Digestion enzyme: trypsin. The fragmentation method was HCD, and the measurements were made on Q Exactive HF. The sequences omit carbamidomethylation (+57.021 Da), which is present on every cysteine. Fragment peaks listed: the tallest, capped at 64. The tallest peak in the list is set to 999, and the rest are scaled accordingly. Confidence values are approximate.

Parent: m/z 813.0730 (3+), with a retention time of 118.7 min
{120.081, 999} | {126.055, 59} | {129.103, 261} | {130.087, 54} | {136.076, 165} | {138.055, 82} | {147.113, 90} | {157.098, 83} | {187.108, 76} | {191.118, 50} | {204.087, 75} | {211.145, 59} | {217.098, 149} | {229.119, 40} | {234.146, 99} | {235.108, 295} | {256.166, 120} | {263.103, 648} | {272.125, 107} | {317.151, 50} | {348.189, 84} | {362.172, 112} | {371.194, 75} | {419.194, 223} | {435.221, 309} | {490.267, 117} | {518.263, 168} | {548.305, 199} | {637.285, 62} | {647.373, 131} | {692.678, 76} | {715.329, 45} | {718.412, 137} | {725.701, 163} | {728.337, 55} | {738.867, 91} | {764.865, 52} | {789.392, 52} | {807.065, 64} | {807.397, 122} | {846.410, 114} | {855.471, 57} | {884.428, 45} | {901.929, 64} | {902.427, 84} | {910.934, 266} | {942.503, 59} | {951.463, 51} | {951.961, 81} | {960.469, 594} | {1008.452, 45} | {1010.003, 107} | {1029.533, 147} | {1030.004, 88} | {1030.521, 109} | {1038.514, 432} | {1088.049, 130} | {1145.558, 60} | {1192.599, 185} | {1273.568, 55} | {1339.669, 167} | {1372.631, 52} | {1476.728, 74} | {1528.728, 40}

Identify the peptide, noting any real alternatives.
FDVGVVENTHFYSSHAVISNSK
How sure: almost certain, 99%

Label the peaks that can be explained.
F immonium 120.081, b2 263.103, y17++ 960.469, y19++ 1038.514, y4 435.221, a2 235.108, y16++ 910.934, y1-H2O 129.103, b4 419.194, y5 548.305, y11 1192.599, b5 518.263, y12 1339.669, Y immonium 136.076, y20+++ 725.701, y10 1029.533, y7 718.412, y6 647.373, y20++ 1088.049, parent-NH3+++ 807.397, int VGV 256.166, a5 490.267, y15++ 846.410, b3 362.172, int DVG 272.125, y18++ 1010.003, y2 234.146, y13++ 738.867, y1 147.113, y19-NH3++ 1030.004, y16-NH3++ 902.427, y3 348.189, int VG 157.098, y17-NH3++ 951.961, y19+++ 692.678, int DVGV 371.194, y13 1476.728, y16-H2O++ 901.929, parent-H2O+++ 807.065, y21++ 1145.558, y9 942.503, y8 855.471, y1-NH3 130.087, y14++ 789.392, y17-H2O++ 951.463, int VE 229.119